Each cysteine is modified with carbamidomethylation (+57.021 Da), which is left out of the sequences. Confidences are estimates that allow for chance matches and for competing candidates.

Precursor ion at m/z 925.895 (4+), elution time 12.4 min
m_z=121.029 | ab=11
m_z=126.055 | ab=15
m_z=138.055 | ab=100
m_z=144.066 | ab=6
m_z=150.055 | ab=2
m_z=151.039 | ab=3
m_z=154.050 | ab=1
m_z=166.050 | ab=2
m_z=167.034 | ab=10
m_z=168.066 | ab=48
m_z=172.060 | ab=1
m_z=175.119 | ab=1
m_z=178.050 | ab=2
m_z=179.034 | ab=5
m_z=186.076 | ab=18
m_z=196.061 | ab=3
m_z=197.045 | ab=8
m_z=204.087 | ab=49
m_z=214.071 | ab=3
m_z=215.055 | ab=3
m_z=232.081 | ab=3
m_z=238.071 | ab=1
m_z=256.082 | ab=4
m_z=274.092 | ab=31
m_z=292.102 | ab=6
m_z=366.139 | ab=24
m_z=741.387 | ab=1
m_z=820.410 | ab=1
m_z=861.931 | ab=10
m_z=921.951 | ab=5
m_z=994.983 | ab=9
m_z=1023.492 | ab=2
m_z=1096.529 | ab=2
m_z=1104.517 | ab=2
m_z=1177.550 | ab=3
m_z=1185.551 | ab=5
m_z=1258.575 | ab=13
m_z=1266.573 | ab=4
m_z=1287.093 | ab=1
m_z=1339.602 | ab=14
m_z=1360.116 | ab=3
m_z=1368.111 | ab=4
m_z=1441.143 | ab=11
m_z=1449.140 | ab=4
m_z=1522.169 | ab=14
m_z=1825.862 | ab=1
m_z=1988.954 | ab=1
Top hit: no reliable match
Observed mass: 3699.551 Da

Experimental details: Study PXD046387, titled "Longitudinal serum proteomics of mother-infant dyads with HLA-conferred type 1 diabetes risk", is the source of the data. Taxonomy: Homo sapiens. Sample details: material: serum; clinical group: HLA-conferred type 1 diabetes risk; time: time of delivery. Digestion enzyme: trypsin. Spectra were recorded on Q Exactive HF using HCD fragmentation.